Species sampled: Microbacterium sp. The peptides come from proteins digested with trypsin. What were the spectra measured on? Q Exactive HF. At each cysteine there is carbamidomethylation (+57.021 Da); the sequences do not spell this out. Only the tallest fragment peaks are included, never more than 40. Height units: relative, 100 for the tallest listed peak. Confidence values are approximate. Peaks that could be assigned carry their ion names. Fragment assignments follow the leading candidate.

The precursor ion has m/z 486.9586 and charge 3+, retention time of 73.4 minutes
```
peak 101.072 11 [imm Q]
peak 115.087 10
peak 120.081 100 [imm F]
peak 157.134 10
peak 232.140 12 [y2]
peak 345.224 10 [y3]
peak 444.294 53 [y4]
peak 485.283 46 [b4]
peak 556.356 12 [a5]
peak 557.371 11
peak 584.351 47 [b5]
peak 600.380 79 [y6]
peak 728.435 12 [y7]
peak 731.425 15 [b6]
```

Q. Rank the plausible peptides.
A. SRIQVFQGVVIGR (confidence 99%)

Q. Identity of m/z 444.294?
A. m/z 444.294 represents y4, namely the last 4 residues (VIGR), charge 1+.

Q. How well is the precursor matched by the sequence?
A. The m/z calculates to 486.9562, so the error is +5.0 ppm.

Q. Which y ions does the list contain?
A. y2, y3, y4, y6 and y7.

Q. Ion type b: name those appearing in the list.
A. b4, b5 and b6.